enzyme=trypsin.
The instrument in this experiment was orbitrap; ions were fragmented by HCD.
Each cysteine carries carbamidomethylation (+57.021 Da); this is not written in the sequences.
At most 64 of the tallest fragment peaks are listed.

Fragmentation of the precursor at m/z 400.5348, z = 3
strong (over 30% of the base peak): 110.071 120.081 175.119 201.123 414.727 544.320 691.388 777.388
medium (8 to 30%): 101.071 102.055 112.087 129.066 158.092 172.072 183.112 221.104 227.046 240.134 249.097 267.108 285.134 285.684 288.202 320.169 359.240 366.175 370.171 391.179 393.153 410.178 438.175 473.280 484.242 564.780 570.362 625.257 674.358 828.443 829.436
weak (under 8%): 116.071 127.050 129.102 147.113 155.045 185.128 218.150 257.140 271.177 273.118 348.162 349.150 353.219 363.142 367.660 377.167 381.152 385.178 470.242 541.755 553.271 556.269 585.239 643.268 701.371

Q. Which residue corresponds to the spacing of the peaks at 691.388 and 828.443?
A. Between the peaks lies a gap of 137.055, matching histidine (H), for which the residue mass is 137.059.

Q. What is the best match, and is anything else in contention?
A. AGNEHFANALR
Probability correct: 0.99
Competing matches: none

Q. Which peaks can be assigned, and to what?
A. 110.071 (immonium H); 175.119 (y(1)+); 691.388 (y(6)+); 544.320 (y(5)+); 120.081 (immonium F); 414.727 (y(7)++); 129.066 (b(2)+); 101.071 (a(2)+); 473.280 (y(4)+); 564.780 (y(10)++); 172.072 (internal GN); 828.443 (y(7)+); 359.240 (y(3)+); 249.097 (internal EH-H2O); 158.092 (y(1)-NH3+); 267.108 (internal EH); 438.175 (internal GNEH); 288.202 (y(2)+); 285.134 (internal HF); 102.055 (immonium E); 112.087 (immonium R-NH3); 674.358 (y(6)-NH3+); 271.177 (y(2)-NH3+); 556.269 (y(10)-NH3++); 257.140 (internal HF-CO); 381.152 (internal NEH); 363.142 (internal NEH-H2O); 470.242 (y(8)-H2O++); 185.128 (internal AL)

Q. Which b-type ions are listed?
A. b2.

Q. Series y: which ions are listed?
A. y1, y2, y3, y4, y5, y6, y7 and y10.